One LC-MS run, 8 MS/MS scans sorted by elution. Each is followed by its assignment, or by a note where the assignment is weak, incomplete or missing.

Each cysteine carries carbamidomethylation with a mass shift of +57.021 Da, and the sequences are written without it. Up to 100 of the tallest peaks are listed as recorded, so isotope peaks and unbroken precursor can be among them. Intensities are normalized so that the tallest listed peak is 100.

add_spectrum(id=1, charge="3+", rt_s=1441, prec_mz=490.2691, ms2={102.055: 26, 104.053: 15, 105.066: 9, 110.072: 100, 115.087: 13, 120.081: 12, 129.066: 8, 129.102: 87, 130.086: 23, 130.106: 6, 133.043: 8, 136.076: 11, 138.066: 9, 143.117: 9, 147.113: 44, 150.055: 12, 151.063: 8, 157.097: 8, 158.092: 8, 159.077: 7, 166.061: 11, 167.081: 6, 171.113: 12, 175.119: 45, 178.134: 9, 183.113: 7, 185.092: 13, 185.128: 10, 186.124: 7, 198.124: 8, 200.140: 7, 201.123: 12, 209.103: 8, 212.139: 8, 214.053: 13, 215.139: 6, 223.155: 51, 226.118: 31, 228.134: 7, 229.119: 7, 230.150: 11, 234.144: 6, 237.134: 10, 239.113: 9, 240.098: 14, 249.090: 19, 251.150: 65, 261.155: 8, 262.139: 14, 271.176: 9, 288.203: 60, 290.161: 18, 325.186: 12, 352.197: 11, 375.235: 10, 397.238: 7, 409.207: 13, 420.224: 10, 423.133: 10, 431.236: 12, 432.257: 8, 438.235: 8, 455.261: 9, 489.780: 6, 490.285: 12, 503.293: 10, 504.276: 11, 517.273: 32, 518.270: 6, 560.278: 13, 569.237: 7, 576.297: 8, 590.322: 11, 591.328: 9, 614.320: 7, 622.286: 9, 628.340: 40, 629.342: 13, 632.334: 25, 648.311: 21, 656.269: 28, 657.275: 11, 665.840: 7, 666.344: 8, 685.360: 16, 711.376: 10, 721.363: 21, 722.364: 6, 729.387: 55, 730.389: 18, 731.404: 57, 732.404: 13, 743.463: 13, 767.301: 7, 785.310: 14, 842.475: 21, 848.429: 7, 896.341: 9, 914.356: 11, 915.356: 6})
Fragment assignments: none made
Match: no confident match
Some peaks fit a peptide that may have been co-isolated: TKPQVEESCFDK (3+, m/z 489.90): y1 147.11, b2 230.15, y2 262.14, y3 409.21, b4 455.26, y4 569.24, y5 656.27, y6 785.31, y7 914.36

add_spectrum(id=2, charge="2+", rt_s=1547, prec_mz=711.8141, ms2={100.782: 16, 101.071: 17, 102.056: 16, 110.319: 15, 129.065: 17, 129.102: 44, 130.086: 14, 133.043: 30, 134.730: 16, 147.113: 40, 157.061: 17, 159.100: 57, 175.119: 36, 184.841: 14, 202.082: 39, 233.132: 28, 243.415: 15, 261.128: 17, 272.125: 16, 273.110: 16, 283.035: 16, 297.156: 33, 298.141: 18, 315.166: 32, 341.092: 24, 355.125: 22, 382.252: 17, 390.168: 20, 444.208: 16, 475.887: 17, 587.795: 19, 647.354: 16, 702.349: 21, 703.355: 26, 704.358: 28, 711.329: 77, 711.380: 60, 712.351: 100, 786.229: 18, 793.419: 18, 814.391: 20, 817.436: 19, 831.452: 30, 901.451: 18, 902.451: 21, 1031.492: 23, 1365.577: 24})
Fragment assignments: none made
Match: none found

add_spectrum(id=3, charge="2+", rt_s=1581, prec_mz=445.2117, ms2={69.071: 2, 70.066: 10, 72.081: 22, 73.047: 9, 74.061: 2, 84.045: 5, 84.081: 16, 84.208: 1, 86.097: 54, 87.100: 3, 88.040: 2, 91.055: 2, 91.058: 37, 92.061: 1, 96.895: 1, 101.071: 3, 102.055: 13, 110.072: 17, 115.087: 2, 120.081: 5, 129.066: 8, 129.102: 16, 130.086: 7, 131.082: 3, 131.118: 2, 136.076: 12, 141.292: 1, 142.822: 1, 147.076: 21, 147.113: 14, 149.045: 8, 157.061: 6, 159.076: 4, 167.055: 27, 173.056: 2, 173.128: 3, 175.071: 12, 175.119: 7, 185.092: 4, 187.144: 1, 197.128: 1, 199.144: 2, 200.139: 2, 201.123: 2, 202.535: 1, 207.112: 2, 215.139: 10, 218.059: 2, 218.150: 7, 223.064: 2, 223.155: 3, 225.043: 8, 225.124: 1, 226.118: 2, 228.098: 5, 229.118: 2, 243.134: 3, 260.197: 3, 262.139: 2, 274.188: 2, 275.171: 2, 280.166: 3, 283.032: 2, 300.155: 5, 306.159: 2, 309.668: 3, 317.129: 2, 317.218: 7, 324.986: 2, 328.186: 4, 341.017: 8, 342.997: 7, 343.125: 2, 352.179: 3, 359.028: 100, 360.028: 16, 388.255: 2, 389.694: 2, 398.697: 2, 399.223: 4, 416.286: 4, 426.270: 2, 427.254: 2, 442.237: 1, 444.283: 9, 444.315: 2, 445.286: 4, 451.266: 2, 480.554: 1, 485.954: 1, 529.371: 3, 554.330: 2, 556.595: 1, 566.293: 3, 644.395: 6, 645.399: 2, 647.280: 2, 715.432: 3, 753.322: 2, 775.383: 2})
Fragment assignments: none made
Match: none found

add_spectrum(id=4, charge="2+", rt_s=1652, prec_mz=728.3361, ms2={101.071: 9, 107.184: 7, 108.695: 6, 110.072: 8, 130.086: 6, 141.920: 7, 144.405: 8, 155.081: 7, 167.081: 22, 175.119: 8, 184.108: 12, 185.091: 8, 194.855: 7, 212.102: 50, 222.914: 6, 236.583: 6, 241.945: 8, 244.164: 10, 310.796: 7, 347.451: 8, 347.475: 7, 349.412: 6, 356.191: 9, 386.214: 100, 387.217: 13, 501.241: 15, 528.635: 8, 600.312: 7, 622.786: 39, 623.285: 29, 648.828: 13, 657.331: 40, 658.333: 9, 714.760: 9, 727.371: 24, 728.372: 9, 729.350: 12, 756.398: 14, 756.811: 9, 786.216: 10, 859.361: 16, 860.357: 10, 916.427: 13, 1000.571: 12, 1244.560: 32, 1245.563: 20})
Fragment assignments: none made
Match: no confident match

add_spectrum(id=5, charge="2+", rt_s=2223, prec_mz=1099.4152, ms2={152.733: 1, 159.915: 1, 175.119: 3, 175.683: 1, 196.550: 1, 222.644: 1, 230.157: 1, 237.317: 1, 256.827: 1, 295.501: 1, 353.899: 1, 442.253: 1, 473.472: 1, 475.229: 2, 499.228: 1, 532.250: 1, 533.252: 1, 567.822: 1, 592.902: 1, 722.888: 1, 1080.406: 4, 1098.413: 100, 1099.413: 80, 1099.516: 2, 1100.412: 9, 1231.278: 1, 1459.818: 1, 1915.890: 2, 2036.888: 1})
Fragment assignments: none made
Match: none found

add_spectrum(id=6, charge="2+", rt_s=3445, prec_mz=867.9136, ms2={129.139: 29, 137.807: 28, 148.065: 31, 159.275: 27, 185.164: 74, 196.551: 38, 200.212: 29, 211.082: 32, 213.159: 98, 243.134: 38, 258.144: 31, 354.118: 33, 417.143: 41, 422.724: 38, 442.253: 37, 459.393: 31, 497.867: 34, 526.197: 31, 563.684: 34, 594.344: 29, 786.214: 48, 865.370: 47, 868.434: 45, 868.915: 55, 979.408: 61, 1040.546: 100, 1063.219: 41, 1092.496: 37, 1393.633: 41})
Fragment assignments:
865.37,y7
979.41,y8
1092.50,y9
1393.63,y12
213.16,b2
258.14,y2-H2O
185.16,a2
Match: VLEAETLNNNMTEEK (confidence 90%)
Intensity explained: 31%
Protein: MIA SH3 domain ER export factor 3 (mia3, A0A671UGL8)
Protein's organism: Sparus aurata

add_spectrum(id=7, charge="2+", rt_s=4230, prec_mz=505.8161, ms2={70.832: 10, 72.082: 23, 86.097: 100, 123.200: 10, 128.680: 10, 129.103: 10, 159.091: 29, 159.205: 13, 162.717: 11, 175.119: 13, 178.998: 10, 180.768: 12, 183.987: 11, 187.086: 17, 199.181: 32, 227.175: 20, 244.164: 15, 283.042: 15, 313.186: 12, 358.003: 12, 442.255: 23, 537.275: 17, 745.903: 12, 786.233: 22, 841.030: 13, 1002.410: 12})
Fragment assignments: none made
Match: unidentified

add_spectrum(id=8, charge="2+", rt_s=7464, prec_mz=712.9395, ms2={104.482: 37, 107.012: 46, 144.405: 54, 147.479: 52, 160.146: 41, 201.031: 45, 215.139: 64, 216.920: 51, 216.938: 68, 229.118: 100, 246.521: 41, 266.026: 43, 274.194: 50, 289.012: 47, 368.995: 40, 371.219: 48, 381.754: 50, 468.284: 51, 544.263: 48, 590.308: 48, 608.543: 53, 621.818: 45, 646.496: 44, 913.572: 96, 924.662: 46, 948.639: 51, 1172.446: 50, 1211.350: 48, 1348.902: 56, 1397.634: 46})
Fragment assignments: none made
Match: no confident match

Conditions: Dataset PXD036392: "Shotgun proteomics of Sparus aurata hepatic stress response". The material is from Sparus aurata. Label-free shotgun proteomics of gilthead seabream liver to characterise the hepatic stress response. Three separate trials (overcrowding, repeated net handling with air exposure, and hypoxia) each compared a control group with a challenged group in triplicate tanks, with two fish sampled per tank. Conditions of this sample: material: liver; trial: hypoxia; time: 48 h. Digested with trypsin. Acquisition was done on Q Exactive.